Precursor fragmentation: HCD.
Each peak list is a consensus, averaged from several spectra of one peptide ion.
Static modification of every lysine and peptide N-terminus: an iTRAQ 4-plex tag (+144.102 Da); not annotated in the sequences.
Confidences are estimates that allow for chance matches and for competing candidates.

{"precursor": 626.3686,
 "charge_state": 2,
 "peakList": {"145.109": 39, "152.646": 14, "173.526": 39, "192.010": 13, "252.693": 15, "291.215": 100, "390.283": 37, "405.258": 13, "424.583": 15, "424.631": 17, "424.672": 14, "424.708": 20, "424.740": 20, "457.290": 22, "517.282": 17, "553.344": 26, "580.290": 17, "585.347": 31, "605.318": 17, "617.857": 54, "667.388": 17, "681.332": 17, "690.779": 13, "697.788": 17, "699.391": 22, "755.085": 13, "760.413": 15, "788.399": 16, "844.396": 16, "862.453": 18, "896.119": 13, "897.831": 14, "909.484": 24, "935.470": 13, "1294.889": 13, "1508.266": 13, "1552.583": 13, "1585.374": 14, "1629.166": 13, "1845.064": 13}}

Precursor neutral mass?
Subtract 1.00728 from the m/z and multiply the result by 2: 1250.723 Da.

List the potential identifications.
1) VVNQNYVK (99%)

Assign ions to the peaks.
y1 291.22 | y2 390.28 | y3 553.34 | y4 667.39 | y6 909.48 | b3 457.29 | b4 585.35 | b5 699.39 | b6 862.45 | precursor-NH3 2+ 617.86 | cleaved tag 145.11

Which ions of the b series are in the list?
b3, b4, b5 and b6.

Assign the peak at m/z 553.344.
Peak at m/z 553.344, assigned y3: the last 3 residues (YVK), charge 1+.

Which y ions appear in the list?
y1, y2, y3, y4 and y6.